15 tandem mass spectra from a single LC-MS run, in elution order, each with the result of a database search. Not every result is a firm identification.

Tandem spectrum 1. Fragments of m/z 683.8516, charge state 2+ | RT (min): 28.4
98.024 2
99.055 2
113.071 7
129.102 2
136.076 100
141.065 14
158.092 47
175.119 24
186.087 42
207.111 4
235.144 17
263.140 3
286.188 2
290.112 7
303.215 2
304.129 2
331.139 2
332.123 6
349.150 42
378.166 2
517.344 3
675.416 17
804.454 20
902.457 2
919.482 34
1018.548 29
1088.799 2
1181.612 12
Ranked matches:
1) NAYVDEGTTLKR [0.99]
Explained peaks:
175.119	y1
303.215	y2
517.344	y4
675.416	y6
804.454	y7
919.482	y8
1018.548	y9
1181.612	y10
186.087	b2
349.150	b3
286.188	y2-17
902.457	y8-17
331.139	b3-18
332.123	b3-17
158.092	a2
235.144	internal-YV-28
263.140	internal-YV
378.166	internal-YVD
136.076	imm. Y

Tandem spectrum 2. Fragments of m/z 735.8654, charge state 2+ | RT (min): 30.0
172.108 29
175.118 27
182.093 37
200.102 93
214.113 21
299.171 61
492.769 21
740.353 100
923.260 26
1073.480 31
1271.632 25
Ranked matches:
1) QAVVAFDHAYHGR [0.90]
Explained peaks:
175.118	y1
740.353	y6
1073.480	y9
1271.632	y11
200.102	b2
299.171	b3
182.093	b2-18
172.108	a2

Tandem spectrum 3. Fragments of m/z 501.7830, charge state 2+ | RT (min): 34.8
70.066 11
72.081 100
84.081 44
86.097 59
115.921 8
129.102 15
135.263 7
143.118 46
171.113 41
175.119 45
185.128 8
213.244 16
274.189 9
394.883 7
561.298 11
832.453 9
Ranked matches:
1) VAASLASEVR [0.90]
Explained peaks:
175.119	y1
274.189	y2
561.298	y5
832.453	y8
171.113	b2
143.118	a2
185.128	internal-LA
72.081	imm. V
86.097	imm. L/I

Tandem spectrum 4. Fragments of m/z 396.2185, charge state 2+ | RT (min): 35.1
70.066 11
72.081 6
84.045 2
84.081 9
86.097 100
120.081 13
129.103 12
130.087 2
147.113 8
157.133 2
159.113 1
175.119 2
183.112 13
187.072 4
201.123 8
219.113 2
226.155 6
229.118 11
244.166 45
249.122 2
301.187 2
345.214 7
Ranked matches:
1) LDAFTPK [0.95]
Explained peaks:
147.113	y1
244.166	y2
345.214	y3
229.118	b2
129.103	y1-18
130.087	y1-17
226.155	y2-18
201.123	a2
187.072	internal-DA
219.113	internal-AF
249.122	internal-FT
70.066	imm. P
84.081	imm. K-17
86.097	imm. L/I
120.081	imm. F

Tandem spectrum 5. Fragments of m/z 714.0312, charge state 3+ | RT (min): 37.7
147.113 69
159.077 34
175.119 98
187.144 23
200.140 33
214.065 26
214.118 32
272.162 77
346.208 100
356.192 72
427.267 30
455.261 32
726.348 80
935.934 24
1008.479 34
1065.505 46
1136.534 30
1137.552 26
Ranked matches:
1) AKGETLSVAFAGPGQHQDAGAK [0.90]
Explained peaks:
147.113	y1
346.208	y4
726.348	y7
1008.479	y10
1065.505	y11
1136.534	y12
200.140	b2

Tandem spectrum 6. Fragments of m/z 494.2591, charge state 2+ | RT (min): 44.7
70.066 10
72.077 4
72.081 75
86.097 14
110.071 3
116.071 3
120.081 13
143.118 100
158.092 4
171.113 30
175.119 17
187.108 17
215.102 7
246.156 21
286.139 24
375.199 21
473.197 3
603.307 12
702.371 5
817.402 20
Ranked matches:
1) AVDVLDEAR [0.99]
Explained peaks:
175.119	y1
246.156	y2
375.199	y3
603.307	y5
702.371	y6
817.402	y7
171.113	b2
286.139	b3
158.092	y1-17
473.197	y4-17
143.118	a2
187.108	internal-VD-28
215.102	internal-VD
72.081	imm. V
86.097	imm. L/I

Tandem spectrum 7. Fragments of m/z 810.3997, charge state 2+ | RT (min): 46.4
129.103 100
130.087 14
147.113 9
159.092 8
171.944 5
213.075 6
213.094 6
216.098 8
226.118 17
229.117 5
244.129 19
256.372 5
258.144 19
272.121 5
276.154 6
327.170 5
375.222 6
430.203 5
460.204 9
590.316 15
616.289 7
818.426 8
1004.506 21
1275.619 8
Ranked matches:
1) TDKDGVWIDSQVEK [0.99]
Explained peaks:
147.113	y1
276.154	y2
375.222	y3
590.316	y5
818.426	y7
1004.506	y8
1275.619	y11
460.204	b4
616.289	b6
129.103	y1-18
130.087	y1-17
258.144	y2-18
327.170	b3-18
216.098	internal-SQ
229.117	internal-ID
244.129	internal-DK
159.092	imm. W

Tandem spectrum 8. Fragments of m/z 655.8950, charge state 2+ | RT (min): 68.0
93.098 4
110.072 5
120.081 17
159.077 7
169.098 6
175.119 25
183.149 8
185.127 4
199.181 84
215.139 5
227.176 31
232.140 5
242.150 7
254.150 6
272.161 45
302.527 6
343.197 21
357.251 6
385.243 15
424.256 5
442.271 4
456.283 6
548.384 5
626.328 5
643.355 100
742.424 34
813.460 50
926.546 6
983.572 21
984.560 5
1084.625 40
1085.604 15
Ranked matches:
1) IITGLAVPTNVGR [0.99]
Explained peaks:
175.119	y1
232.140	y2
643.355	y6
742.424	y7
813.460	y8
926.546	y9
983.572	y10
1084.625	y11
227.176	b2
385.243	b4
626.328	y6-17
199.181	a2
357.251	a4
159.077	internal-TG
215.139	internal-IT
242.150	internal-GLA
254.150	internal-ITG-18
272.161	internal-ITG
343.197	internal-TGLA

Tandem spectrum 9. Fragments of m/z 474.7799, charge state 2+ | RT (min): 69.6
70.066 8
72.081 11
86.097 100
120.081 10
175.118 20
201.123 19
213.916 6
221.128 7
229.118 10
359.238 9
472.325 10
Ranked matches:
1) LDTFLIAR [0.99]
Explained peaks:
175.118	y1
359.238	y3
472.325	y4
229.118	b2
201.123	a2
86.097	imm. L/I
120.081	imm. F

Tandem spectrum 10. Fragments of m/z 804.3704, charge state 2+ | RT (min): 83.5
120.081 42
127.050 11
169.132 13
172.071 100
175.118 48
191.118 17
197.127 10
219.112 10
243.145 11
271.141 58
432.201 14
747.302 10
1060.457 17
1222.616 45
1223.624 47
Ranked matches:
1) AFTDLAEIAEDC(+57.02)PR [0.90]
Explained peaks:
175.118	y1
432.201	y3
747.302	y6
219.112	b2
191.118	a2
120.081	imm. F

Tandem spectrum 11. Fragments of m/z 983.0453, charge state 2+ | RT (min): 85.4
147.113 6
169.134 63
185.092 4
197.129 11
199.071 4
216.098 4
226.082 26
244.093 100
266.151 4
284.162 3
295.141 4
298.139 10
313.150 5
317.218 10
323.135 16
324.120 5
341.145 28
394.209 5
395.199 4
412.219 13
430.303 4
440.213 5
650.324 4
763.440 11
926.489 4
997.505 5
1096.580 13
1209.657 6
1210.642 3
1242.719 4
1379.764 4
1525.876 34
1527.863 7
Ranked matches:
1) ENPVPSVTAGHIYAVIGLK [0.90]
Explained peaks:
147.113	y1
317.218	y3
430.303	y4
1242.719	y12
1525.876	y15
763.440	y15^2
244.093	b2
341.145	b3
440.213	b4
226.082	b2-18
323.135	b3-18
324.120	b3-17
216.098	a2
313.150	a3
412.219	a4
169.134	internal-PV-28
185.092	internal-PS
197.129	internal-PV
266.151	internal-VPS-18
284.162	internal-VPS

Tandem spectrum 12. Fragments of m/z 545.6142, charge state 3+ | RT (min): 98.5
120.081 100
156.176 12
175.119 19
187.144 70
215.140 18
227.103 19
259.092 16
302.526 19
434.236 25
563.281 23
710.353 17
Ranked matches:
1) TIEEIPELFESATR [0.90]
Explained peaks:
175.119	y1
434.236	y4
563.281	y5
710.353	y6
215.140	b2
187.144	a2
227.103	internal-PE
259.092	internal-EE
120.081	imm. F

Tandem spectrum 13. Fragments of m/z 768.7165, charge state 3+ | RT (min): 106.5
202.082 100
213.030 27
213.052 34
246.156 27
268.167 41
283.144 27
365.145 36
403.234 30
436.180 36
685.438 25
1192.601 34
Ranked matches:
1) SNYAVPGLYFYDNDVVQIAR [0.90]
Explained peaks:
246.156	y2
685.438	y6
1192.601	y10
202.082	b2
365.145	b3
436.180	b4
268.167	internal-AVP

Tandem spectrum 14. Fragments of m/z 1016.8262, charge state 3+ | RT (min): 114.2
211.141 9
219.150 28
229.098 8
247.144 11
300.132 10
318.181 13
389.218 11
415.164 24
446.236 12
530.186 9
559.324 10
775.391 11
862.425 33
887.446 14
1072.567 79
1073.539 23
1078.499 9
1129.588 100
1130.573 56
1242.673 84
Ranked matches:
1) FVAAMGGATVGDPMADDTVIGPLSSELAAER [0.90]
Explained peaks:
446.236	y4
559.324	y5
775.391	y7
862.425	y8
1072.567	y10
1129.588	y11
1242.673	y12
247.144	b2
318.181	b3
389.218	b4
887.446	b10-18
219.150	a2
415.164	internal-DPMA

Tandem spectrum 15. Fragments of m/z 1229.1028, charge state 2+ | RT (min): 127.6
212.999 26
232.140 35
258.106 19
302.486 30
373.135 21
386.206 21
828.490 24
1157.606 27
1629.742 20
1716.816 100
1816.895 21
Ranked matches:
1) GVAGEDLVSDDELDVDDAIALLGR [0.60]
Explained peaks:
232.140	y2
828.490	y8
1157.606	y11
1716.816	y16
258.106	internal-AGE
373.135	internal-AGED

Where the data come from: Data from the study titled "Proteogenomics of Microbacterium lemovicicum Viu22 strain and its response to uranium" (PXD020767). The specimen is from Microbacterium sp. LEw-1055. Digest: trypsin. The data come from Q Exactive HF.